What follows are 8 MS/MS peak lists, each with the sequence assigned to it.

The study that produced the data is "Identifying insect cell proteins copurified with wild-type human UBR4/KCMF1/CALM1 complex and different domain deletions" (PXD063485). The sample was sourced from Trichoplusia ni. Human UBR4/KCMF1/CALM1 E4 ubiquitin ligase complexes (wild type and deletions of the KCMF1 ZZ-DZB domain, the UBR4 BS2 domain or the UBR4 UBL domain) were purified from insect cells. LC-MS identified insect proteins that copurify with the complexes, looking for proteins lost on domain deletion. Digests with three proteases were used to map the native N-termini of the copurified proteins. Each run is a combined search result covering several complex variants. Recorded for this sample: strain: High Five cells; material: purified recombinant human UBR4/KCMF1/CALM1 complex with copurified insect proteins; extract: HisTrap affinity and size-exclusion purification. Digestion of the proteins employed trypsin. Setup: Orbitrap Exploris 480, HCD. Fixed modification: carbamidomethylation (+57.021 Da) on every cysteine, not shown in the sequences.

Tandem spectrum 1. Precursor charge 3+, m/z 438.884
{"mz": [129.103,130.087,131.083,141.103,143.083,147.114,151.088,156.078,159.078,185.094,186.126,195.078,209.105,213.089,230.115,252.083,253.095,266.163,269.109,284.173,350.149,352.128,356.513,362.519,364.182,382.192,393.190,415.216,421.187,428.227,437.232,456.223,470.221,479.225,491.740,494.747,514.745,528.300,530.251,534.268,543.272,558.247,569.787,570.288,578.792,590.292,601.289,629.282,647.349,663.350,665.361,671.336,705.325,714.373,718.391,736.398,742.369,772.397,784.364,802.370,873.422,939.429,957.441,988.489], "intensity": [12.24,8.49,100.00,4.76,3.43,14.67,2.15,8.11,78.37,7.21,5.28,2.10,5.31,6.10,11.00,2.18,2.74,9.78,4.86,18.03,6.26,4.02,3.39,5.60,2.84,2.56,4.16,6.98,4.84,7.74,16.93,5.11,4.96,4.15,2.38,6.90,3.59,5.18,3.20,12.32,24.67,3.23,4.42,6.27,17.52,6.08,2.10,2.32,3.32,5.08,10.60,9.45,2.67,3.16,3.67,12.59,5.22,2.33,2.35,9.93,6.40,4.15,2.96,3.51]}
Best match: SAAPDHAHLMHK
Estimated probability: 99%
Chemical formula: C56H87N19O16S
Bonds covered: 10 of 11
Protein: Nuclear pore complex protein Nup160 (LOC113501404, A0A7E5WC87)
Taxon: Trichoplusia ni
Order not fixed by the main ion series: S1-A2
Interpreted peaks: 129.10 is y_1-H2O, 130.09 is y_1-NH3, 131.08 is a_2, 143.08 is int AA, 147.11 is y_1, 159.08 is b_2, 185.09 is int PD-CO, 209.11 is int HA, 213.09 is int PD, 230.12 is b_3, 253.10 is int DH, 266.16 is y_2-H2O, 269.11 is int MH, 284.17 is y_2, 350.15 is int PDH, 362.52 is y_9(3+), 382.19 is int HLM, 415.22 is y_3, 421.19 is int APDH, 437.23 is y_7(2+), 494.75 is y_8(2+), 528.30 is y_4, 534.27 is y_9-H2O(2+), 543.27 is y_9(2+), 558.25 is int PDHAH, 569.79 is y_10-H2O(2+), 578.79 is y_10(2+), 665.36 is y_5, 736.40 is y_6, 988.49 is y_8

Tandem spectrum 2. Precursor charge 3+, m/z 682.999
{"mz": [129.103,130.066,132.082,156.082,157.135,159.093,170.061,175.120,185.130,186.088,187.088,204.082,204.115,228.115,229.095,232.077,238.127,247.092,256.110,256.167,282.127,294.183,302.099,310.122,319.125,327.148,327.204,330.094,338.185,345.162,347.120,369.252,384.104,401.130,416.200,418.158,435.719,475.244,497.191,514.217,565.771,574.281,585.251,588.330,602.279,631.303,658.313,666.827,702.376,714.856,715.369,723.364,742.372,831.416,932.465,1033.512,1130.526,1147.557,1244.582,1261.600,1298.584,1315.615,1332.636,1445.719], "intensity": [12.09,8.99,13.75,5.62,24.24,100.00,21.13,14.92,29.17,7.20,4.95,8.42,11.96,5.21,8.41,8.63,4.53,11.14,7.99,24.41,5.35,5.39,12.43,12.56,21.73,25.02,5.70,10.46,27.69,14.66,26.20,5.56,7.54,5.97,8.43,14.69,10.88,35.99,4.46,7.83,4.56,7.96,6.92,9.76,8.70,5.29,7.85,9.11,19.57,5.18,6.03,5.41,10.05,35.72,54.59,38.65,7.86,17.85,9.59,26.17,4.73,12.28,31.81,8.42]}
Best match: WCALALANNTTENIHYR
Estimated probability: 99%
Chemical formula: C89H135N27O27S
Bonds covered: 14 of 16
Protein: Nuclear pore complex protein (LOC113505821, A0A7E5WVA0)
Taxon: Trichoplusia ni
Order not fixed by the main ion series: W1-C2, L4-A5
Interpreted peaks: 157.14 is int AL-CO, 159.09 is imm. W, 175.12 is y_1, 185.13 is int AL, 186.09 is int AN, 204.08 is int CA-CO, 229.10 is int NN, 232.08 is int CA, 238.13 is y_3(2+), 256.17 is int ALA, 319.13 is a_2, 338.19 is y_2, 345.16 is int CAL, 347.12 is b_2, 369.25 is int ALAL, 416.20 is int CALA, 418.16 is b_3, 475.24 is y_3, 565.77 is y_9-NH3(2+), 574.28 is y_9(2+), 588.33 is y_4, 602.28 is b_5, 631.30 is y_10(2+), 658.31 is y_11-NH3(2+), 666.83 is y_11(2+), 702.38 is y_5, 714.86 is y_12-NH3(2+), 715.37 is b_6, 723.36 is y_12(2+), 831.42 is y_6, 932.47 is y_7, 1033.51 is y_8, 1130.53 is y_9-NH3, 1147.56 is y_9, 1244.58 is y_10-NH3, 1261.60 is y_10, 1315.62 is y_11-NH3, 1332.64 is y_11, 1445.72 is y_12

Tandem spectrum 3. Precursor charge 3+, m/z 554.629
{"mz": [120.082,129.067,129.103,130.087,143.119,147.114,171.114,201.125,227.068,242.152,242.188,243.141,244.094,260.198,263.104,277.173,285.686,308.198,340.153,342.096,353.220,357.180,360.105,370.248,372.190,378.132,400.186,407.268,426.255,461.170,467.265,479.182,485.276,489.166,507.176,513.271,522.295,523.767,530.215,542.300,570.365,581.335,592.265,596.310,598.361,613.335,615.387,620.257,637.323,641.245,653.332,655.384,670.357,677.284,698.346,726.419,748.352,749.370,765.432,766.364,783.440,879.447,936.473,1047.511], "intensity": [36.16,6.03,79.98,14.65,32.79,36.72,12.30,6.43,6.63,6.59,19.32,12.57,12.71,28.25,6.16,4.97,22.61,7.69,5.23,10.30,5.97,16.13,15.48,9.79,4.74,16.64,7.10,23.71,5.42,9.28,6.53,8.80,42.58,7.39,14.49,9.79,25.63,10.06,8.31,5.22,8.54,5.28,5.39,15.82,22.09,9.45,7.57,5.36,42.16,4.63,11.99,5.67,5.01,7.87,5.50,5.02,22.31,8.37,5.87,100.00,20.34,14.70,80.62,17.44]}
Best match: LKQDLQGLEDDFIK
Estimated probability: 99%
Chemical formula: C74H120N18O25
Bonds covered: 12 of 13
Protein: Golgin subfamily A member 2 (LOC113501252, A0A7E5WBU3)
Taxon: Trichoplusia ni
Order not fixed by the main ion series: L1-K2
Interpreted peaks: 120.08 is imm. F, 129.10 is y_1-H2O, 130.09 is y_1-NH3, 143.12 is int GL-CO, 147.11 is y_1, 171.11 is int GL, 242.15 is int LQ, 242.19 is b_2, 243.14 is b_4(2+), 244.09 is int QD, 260.20 is y_2, 263.10 is int DF, 342.10 is int EDD-H2O, 353.22 is b_3-NH3, 357.18 is int QDL, 360.11 is int EDD, 370.25 is b_3, 372.19 is int KQD, 378.13 is int DDF, 407.27 is y_3, 467.27 is b_4-H2O, 485.28 is b_4, 507.18 is int EDDF, 522.30 is y_4, 523.77 is y_9-H2O(2+), 570.37 is a_5, 581.34 is b_5-NH3, 598.36 is b_5, 637.32 is y_5, 726.42 is b_6, 748.35 is y_6-H2O, 765.43 is b_7-H2O, 766.36 is y_6, 783.44 is b_7, 879.45 is y_7, 936.47 is y_8, 1047.51 is y_9-NH3

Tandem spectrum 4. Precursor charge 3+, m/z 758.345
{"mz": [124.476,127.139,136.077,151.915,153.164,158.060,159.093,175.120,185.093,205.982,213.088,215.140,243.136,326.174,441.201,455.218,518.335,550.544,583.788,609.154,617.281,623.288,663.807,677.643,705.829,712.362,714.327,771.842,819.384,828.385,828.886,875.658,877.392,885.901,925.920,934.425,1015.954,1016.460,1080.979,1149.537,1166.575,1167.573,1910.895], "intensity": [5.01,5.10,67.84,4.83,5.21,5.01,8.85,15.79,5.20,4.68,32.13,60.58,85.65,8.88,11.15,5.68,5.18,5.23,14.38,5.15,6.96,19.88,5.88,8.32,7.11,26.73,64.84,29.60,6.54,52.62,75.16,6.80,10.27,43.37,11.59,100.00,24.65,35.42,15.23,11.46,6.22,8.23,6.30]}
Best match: LEYPDLDTCPLEDYSMRR
Estimated probability: 99%
Chemical formula: C97H149N25O34S2
Bonds covered: 10 of 17
Protein: (E3-independent) E2 ubiquitin-conjugating enzyme (LOC113508721, A0A7E5X590)
Taxon: Trichoplusia ni
Order not fixed by the main ion series: L1-E2, P10-D13, Y14-R17
Interpreted peaks: 136.08 is imm. Y, 175.12 is y_1, 185.09 is int PD-CO, 213.09 is int PD, 215.14 is a_2, 243.14 is b_2, 326.17 is int PDL, 441.20 is int PDLD, 455.22 is int PLED, 583.79 is y_9(2+), 623.29 is y_15(3+), 663.81 is y_10(2+), 677.64 is y_16(3+), 712.36 is y_5, 714.33 is y_11(2+), 771.84 is y_12(2+), 819.38 is y_13-H2O(2+), 828.39 is y_13(2+), 828.89 is y_13(2+)+i, 877.39 is y_14-NH3(2+), 885.90 is y_14(2+), 925.92 is y_15-NH3(2+), 934.43 is y_15(2+), 1015.95 is y_16(2+), 1016.46 is y_16(2+)+i, 1149.54 is y_9-NH3, 1166.58 is y_9, 1167.57 is y_9+i

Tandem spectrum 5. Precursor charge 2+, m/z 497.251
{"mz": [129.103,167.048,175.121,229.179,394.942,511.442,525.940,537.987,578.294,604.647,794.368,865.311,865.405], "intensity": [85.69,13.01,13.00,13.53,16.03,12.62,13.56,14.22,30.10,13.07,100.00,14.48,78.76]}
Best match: KASESSASAR
Estimated probability: 90%
Chemical formula: C38H68N14O17
Bonds covered: 4 of 9
Protein: AT-rich interactive domain-containing protein 4A isoform X2 (LOC113504862, A0A7E5WQX1)
Taxon: Trichoplusia ni
Order not fixed by the main ion series: S3-E4, S5-A9
Interpreted peaks: 175.12 is y_1, 578.29 is y_6, 794.37 is y_8, 865.41 is y_9

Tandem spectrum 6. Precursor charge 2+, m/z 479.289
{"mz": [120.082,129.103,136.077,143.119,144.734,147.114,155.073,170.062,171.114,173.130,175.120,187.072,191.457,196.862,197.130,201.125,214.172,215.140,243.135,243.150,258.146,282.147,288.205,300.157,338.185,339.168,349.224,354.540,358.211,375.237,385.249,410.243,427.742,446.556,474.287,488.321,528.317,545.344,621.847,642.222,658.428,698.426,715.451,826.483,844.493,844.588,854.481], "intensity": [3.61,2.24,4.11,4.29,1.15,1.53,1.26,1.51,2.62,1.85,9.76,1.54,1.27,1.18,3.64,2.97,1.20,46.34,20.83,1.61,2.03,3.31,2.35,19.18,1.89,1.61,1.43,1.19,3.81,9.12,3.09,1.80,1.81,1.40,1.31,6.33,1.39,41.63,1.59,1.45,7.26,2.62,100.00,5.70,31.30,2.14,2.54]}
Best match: LEGLGISIR
Estimated probability: 99%
Chemical formula: C42H76N12O13
Bonds covered: 8 of 8
Protein: RNA-splicing ligase RtcB homolog (LOC113508025, A0A7E5X325)
Taxon: Trichoplusia ni
Order not fixed by the main ion series: none
Interpreted peaks: 143.12 is int GL-CO, 171.11 is int GL, 173.13 is int IS-CO, 175.12 is y_1, 187.07 is int EG, 201.13 is int IS, 215.14 is a_2, 243.14 is b_2, 258.15 is int GIS, 282.15 is b_3-H2O, 288.21 is y_2, 300.16 is b_3, 349.22 is y_7-H2O(2+), 358.21 is y_3-NH3, 375.24 is y_3, 488.32 is y_4, 528.32 is y_5-NH3, 545.34 is y_5, 658.43 is y_6, 698.43 is y_7-NH3, 715.45 is y_7, 826.48 is y_8-H2O, 844.49 is y_8

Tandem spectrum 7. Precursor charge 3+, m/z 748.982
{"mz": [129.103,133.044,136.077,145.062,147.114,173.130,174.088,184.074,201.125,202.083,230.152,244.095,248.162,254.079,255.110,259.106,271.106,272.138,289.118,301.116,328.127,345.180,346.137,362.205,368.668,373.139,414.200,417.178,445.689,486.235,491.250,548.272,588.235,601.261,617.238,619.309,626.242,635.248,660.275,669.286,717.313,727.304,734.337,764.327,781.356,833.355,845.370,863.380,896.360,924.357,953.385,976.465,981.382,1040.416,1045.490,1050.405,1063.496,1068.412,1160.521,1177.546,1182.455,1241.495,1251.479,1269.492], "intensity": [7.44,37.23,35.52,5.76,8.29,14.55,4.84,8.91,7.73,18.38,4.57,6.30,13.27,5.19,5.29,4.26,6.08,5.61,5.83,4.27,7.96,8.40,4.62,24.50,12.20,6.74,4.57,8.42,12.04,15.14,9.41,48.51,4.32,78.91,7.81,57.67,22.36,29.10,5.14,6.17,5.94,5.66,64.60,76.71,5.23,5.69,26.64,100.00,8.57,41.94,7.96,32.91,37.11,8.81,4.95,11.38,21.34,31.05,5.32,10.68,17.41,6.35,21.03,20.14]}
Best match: DRVDDYCGSNSLEDAGENTK
Estimated probability: 99%
Chemical formula: C88H137N27O40S
Bonds covered: 17 of 19
Protein: Uncharacterized protein LOC113496134 (LOC113496134, A0A7E5VRY9)
Taxon: Trichoplusia ni
Order not fixed by the main ion series: D1-R2, V3-D4
Interpreted peaks: 129.10 is y_1-H2O, 133.04 is imm. C(cam), 136.08 is imm. Y, 145.06 is int GS, 147.11 is y_1, 173.13 is int SL-CO, 174.09 is int SN-CO, 184.07 is int SN-H2O, 201.13 is int SL, 202.08 is int SN, 230.15 is y_2-H2O, 244.10 is int EN, 248.16 is y_2, 255.11 is b_2-NH3, 259.11 is int GSN, 271.11 is int SNS-H2O, 272.14 is b_2, 289.12 is int SNS, 301.12 is int GEN, 345.18 is y_3-NH3, 346.14 is int GSNS, 362.21 is y_3, 373.14 is int EDAG, 486.24 is b_4, 491.25 is y_4, 548.27 is y_5, 601.26 is b_5, 619.31 is y_6, 626.24 is b_11-H2O(2+), 635.25 is b_11(2+), 717.31 is y_7-NH3, 734.34 is y_7, 764.33 is b_6, 845.37 is y_8-H2O, 863.38 is y_8, 896.36 is a_7, 924.36 is b_7, 953.39 is a_8, 976.47 is y_9, 981.38 is b_8, 1040.42 is a_9, 1045.49 is y_10-H2O, 1050.41 is b_9-H2O, 1063.50 is y_10, 1068.41 is b_9, 1160.52 is y_11-NH3, 1177.55 is y_11, 1182.46 is b_10, 1241.50 is a_11, 1251.48 is b_11-H2O, 1269.49 is b_11

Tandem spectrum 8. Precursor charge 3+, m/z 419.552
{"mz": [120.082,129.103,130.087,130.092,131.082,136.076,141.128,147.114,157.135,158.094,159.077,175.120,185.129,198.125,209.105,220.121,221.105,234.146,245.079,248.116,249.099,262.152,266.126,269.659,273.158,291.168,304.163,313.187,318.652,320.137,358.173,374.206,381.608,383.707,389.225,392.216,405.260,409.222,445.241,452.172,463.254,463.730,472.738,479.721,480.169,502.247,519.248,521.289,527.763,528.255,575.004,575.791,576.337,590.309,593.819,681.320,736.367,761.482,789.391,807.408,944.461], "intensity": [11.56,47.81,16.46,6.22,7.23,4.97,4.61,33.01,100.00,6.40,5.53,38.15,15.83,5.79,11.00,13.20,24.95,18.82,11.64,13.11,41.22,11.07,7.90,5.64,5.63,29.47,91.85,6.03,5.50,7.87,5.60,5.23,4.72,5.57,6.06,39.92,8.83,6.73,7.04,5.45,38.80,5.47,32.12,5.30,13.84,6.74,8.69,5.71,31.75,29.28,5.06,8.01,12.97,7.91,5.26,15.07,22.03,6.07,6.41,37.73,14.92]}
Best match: ALQHACIATGSK
Estimated probability: 99%
Chemical formula: C52H89N17O17S
Bonds covered: 10 of 11
Protein: CTP synthase (LOC113507725, A0A7E5X1B5)
Taxon: Trichoplusia ni
Order not fixed by the main ion series: A1-L2
Interpreted peaks: 129.10 is y_1-H2O, 130.09 is y_1-NH3, 131.08 is int TG-CO, 147.11 is y_1, 157.14 is a_2, 159.08 is int TG, 185.13 is b_2, 209.11 is int HA, 234.15 is y_2, 266.13 is int QH, 273.16 is y_3-H2O, 291.17 is y_3, 313.19 is b_3, 374.21 is y_4-H2O, 392.22 is y_4, 445.24 is y_5-H2O, 463.25 is y_5, 463.73 is y_9-H2O(2+), 472.74 is y_9(2+), 521.29 is b_5, 527.76 is y_10-H2O(2+), 528.26 is y_10-NH3(2+), 576.34 is y_6, 681.32 is b_6, 736.37 is y_7, 789.39 is y_8-H2O, 807.41 is y_8, 944.46 is y_9